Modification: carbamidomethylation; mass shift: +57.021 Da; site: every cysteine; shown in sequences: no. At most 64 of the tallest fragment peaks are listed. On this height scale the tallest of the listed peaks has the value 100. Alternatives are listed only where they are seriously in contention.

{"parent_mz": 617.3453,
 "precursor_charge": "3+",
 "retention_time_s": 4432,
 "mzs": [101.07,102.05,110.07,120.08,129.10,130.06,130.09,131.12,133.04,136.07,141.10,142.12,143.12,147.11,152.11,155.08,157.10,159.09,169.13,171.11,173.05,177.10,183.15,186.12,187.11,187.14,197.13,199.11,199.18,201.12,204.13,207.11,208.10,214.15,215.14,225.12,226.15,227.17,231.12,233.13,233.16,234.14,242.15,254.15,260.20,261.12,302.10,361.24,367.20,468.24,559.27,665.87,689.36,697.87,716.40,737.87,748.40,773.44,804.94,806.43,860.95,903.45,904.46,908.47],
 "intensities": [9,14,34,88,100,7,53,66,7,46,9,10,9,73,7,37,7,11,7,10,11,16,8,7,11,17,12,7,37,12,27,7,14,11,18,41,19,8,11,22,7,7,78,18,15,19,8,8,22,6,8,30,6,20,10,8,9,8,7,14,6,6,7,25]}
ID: LQLTPYIQRM(+15.99)QTTIK
Estimated probability: 99%
Alternative assignments: none in contention
Monoisotopic mass: 1849.0132 Da | Share of listed intensity explained: 40% | Observed mass: 1849.014 Da | Residues whose order the peaks leave open: L1-Q2, P5-Y6, I7-T12
Identified fragments: 101.07 immonium Q, 129.10 y(1)-H2O, 130.09 y(1)-NH3, 136.07 immonium Y, 147.11 y(1), 214.15 a(2), 225.12 b(2)-NH3, 242.15 b(2), 260.20 y(2), 361.24 y(3), 665.87 y(11)-CH4SO++, 689.36 y(11)-NH3++, 697.87 y(11)++, 716.40 b(6), 748.40 y(12)++, 804.94 y(13)++

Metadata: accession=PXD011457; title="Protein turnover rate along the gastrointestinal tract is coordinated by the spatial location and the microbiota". Source organism: Mus musculus. Conditions of this sample: fraction: SAX fraction pH 3. The sample was digested using trypsin. Fragmentation was done with HCD.